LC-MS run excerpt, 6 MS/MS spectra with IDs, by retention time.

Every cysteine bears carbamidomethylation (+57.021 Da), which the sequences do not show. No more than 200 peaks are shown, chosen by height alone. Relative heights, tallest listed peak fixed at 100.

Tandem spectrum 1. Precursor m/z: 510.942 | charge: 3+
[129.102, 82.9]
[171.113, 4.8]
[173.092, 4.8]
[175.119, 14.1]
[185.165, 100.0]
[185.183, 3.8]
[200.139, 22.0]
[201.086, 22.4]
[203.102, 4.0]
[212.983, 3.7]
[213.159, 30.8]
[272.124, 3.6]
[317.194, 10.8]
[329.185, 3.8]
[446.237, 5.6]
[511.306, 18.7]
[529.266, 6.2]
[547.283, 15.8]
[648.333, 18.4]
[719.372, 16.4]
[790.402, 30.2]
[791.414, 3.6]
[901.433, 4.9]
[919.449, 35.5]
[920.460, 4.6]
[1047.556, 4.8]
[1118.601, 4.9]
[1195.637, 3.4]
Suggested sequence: IVAEAKEAATTEAAR (secure)
Annotated peaks: 185.165 = a2 | 919.449 = y9 | 213.159 = b2 | 790.402 = y8 | 201.086 = internal-AE | 200.139 = internal-AK | 648.333 = y6 | 719.372 = y7 | 547.283 = y5 | 175.119 = y1 | 317.194 = y3 | 529.266 = y5-H2O | 446.237 = y4 | 1118.601 = y11 | 901.433 = y9-H2O | 1047.556 = y10 | 171.113 = internal-VA | 173.092 = internal-AT | 920.460 = y9 isotope | 203.102 = internal-TT | 329.185 = internal-EAK | 272.124 = internal-AEA

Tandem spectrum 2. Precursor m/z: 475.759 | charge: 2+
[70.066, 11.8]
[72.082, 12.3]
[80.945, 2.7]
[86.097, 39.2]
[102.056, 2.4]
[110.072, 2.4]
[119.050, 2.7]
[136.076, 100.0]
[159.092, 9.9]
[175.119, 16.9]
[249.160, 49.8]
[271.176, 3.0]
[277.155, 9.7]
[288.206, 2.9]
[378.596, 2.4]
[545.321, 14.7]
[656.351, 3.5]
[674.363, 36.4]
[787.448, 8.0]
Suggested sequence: YLEAWLR (probable); else YIEAWLR (outside chance)
These differ only by I and L, which have the same mass.
Annotated peaks, assuming the first: 136.076 = immonium Y | 249.160 = a2 | 86.097 = immonium L/I | 674.363 = y5 | 175.119 = y1 | 545.321 = y4 | 159.092 = immonium W | 277.155 = b2 | 787.448 = y6 | 656.351 = y5-H2O | 271.176 = y2-NH3 | 288.206 = y2 | 102.056 = immonium E

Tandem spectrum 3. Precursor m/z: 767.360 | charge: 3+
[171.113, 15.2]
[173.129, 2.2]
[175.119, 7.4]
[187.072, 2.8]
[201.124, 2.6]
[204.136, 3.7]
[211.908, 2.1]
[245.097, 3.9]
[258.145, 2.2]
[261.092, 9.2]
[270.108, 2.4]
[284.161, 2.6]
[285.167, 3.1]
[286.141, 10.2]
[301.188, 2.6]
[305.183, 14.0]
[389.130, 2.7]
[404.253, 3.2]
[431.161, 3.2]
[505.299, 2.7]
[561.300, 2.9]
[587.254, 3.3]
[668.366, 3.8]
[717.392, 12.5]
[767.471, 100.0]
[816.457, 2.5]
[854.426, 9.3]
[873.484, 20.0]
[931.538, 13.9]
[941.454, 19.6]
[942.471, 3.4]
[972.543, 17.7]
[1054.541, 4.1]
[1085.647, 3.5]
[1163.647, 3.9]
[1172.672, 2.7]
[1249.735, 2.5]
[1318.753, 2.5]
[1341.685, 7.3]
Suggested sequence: AVDASDPM(+15.99)GVADTLSGEYTVTGK (probable)
Annotated peaks: 941.454 = y9 | 171.113 = b2 | 305.183 = y3 | 286.141 = b3 | 854.426 = y8 | 1054.541 = y10 | 668.366 = y6 | 204.136 = y2 | 587.254 = internal-PM(+15.99)GVAD | 404.253 = y4 | 505.299 = y5 | 389.130 = internal-DASD | 258.145 = a3
Probably co-isolated: METSIVGVGVGITDR/2 at m/z 767.40, with 175.119 = y1 | 261.092 = b2 | 561.300 = y5 | 717.392 = y7 | 816.457 = y8 | 873.484 = y9 | 1172.672 = y12

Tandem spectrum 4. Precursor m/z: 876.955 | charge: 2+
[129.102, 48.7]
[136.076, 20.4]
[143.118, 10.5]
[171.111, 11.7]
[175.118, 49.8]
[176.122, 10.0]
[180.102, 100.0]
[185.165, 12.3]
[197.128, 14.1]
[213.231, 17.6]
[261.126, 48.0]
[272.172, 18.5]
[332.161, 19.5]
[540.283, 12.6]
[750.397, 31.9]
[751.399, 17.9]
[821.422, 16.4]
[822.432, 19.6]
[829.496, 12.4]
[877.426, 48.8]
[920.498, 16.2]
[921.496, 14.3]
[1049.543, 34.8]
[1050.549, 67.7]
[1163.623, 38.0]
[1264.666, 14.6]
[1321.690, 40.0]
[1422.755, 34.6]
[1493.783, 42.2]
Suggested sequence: LM(+15.99)ATGTIEVAPLAYMR (probable)
Annotated peaks: 175.118 = y1 | 261.126 = b2 | 1049.543 = y9 | 750.397 = y6 | 136.076 = immonium Y | 332.161 = b3 | 751.399 = y6 isotope | 821.422 = y7 | 920.498 = y8 | 921.496 = y8 isotope | 197.128 = b2-CH4SO | 176.122 = y1 isotope

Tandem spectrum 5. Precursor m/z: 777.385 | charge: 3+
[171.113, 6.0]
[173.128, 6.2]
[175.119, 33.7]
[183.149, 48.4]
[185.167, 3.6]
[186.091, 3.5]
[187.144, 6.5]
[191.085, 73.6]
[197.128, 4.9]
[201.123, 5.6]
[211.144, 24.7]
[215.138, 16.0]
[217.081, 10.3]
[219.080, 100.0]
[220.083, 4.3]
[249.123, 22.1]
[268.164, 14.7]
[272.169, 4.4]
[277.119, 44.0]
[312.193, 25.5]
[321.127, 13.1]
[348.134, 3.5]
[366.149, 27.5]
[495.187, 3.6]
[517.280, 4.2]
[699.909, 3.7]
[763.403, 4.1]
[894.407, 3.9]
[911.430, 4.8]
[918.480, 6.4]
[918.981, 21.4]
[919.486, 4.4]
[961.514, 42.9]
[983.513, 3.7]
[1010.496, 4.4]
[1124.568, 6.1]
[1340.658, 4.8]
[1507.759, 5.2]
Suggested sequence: SMFEPITPGGFRVPNTNFYR (probable)
Annotated peaks: 219.080 = b2 | 191.085 = a2 | 183.149 = internal-PI-CO | 277.119 = internal-FE | 175.119 = y1 | 366.149 = b3 | 312.193 = internal-PIT | 211.144 = internal-PI | 249.123 = internal-FE-CO | 215.138 = internal-IT | 187.144 = internal-IT-CO | 918.480 = y16²⁺ | 1507.759 = y13-NH3 | 197.128 = internal-VP | 911.430 = y7 | 1010.496 = y8 | 220.083 = b2 isotope | 894.407 = y7-NH3 | 495.187 = b4 | 348.134 = b3-H2O

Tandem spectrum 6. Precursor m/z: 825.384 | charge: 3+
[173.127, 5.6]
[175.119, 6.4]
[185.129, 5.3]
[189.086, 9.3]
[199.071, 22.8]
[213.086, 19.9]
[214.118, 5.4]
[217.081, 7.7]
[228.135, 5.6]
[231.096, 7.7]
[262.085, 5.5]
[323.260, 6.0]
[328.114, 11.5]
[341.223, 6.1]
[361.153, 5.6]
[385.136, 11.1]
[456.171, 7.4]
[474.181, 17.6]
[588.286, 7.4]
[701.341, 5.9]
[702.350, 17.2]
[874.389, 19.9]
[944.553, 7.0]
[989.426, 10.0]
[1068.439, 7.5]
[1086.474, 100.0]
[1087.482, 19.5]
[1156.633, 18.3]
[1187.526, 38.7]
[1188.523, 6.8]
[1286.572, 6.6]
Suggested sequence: DTEGALLNLM(+15.99)NVTPDGDYQTYK (probable)
Annotated peaks: 1086.474 = y9 | 1187.526 = y10 | 199.071 = b2-H2O | 213.086 = internal-PD | 874.389 = y7 | 1087.482 = y9 isotope | 474.181 = b5 | 702.350 = y5 | 328.114 = b3-H2O | 385.136 = b4-H2O | 989.426 = y8 | 189.086 = a2 | 217.081 = b2 | 231.096 = internal-TE | 456.171 = b5-H2O | 1188.523 = y10 isotope | 1286.572 = y11 | 228.135 = internal-LN | 361.153 = internal-M(+15.99)NV | 262.085 = internal-M(+15.99)N | 214.118 = internal-NV | 185.129 = internal-AL

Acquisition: Source organism: Microbacterium sp. Recorded for this sample: strain: HG3. For digestion, trypsin was used. Spectra were acquired on Q Exactive HF.